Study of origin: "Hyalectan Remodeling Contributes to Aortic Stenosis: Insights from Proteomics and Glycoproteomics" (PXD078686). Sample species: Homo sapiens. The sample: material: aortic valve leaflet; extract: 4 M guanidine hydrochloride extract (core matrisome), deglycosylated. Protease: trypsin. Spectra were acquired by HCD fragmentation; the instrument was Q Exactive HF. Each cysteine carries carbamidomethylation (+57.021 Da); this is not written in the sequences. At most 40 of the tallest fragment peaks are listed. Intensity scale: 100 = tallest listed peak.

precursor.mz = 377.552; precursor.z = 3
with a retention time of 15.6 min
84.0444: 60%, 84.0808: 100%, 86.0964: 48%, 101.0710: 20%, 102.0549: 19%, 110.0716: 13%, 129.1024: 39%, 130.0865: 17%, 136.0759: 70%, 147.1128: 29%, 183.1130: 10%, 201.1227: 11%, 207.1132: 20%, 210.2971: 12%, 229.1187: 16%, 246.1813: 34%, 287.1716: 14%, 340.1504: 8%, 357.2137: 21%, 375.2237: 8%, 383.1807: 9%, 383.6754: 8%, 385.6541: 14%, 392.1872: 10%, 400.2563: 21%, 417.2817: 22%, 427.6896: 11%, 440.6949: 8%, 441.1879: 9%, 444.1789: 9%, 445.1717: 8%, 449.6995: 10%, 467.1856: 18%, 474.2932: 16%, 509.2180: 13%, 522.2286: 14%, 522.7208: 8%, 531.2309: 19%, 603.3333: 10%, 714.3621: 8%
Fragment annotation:
| m/z | ion |
|---|---|
| 147.1128 | y1 +K |
| 246.1813 | y2 +V |
| 375.2237 | y3 +E |
| 474.2932 | y4 +V |
| 603.3333 | y5 +E |
| 287.1716 | b3 +KTG |
| 400.2563 | b4 +L |
| 129.1024 | y1-H2O |
| 130.0865 | y1-NH3 |
| 357.2137 | y3-H2O |
| 714.3621 | y6-NH3 |
| 84.0444 | imm E-H2O |
| 84.0808 | imm K-NH3 |
| 86.0964 | imm L/I |
| 101.0710 | imm Q |
| 102.0549 | imm E |
Potential peptides: {"KTGLQEVEVK": "99%"}
PTMs: none | Molecular formula: C49H87N13O17 | Calculated mass: 1129.6343 Da | Matched intensity: 57% | Bonds covered: 7 of 9 | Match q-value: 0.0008 | Taxon: Homo sapiens